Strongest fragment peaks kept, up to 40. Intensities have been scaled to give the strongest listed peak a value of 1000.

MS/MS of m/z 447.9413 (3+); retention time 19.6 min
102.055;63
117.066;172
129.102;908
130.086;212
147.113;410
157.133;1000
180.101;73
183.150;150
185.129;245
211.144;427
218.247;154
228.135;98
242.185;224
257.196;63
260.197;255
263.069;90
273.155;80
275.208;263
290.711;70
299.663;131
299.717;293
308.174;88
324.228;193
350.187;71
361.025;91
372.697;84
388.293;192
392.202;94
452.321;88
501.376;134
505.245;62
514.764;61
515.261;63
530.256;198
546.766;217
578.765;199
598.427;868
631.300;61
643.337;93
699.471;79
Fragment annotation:
y1+ +K 147.113
y2+ +K 275.208
y3+ +I 388.293
y4+ +L 501.376
y5+ +P 598.427
y5++ 299.717
y6+ +T 699.471
b2+ +[+57.0215]-SK 273.155
b4+ +EQ 530.256
b5+ +L 643.337
b6++ +T 372.697
y1-H2O+ 129.102
y1-NH3+ 130.086
y2-H2O+ 257.196
a1+ 117.066
internal PLI 324.228
internal PLIK 452.321
imm E 102.055
Leading candidate: [+57.0215]-SKEQLTPLIKK
P(correct): 0.55
Alternative assignments: SK[+57.0215]EQLTPLIKK (confidence 0.20); something unlisted (confidence 0.25)
The site of the modification is ambiguous.
Observed mass: 1340.802 Da

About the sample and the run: Taxon: Homo sapiens. Experimental condition: material: HDL from plasma; clinical group: healthy control (potential kidney donor). The sample was digested using trypsin. The peptides were measured on Q Exactive.